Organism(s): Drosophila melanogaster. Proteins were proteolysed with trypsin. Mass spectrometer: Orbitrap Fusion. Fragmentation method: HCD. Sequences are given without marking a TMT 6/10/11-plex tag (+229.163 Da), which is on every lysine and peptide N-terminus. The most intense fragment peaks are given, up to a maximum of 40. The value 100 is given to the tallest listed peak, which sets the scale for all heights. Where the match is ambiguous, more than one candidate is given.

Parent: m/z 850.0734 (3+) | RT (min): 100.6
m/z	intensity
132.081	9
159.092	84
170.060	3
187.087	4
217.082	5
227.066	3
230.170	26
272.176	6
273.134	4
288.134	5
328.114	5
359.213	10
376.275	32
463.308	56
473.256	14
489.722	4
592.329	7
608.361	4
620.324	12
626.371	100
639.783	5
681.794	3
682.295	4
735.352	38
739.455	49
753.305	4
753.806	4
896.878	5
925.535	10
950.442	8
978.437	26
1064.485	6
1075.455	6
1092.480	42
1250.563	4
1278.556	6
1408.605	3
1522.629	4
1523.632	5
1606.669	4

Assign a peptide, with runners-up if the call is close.
ENFDNENWEDTWIYSK (confident, 99%)

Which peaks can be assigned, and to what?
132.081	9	none
159.092	84	imm W
170.060	3	none
187.087	4	none
217.082	5	int DT
227.066	3	none
230.170	26	intact tag
272.176	6	none
273.134	4	none
288.134	5	int TW
328.114	5	none
359.213	10	b(1)
376.275	32	y(1)
463.308	56	y(2)
473.256	14	b(2)
489.722	4	none
592.329	7	a(3)
608.361	4	y(3)-H2O
620.324	12	b(3)
626.371	100	y(3)
639.783	5	none
681.794	3	none
682.295	4	none
735.352	38	b(4)
739.455	49	y(4)
753.305	4	none
753.806	4	none
896.878	5	none
925.535	10	y(5)
950.442	8	a(6)
978.437	26	b(6)
1064.485	6	a(7)
1075.455	6	b(7)-NH3
1092.480	42	b(7)
1250.563	4	a(8)
1278.556	6	b(8)
1408.605	3	none
1522.629	4	b(10)
1523.632	5	b(10) iso1
1606.669	4	none

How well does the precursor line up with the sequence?
Theoretical m/z 850.0726; mass error +0.9 ppm.

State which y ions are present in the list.
y1, y2, y3, y4 and y5.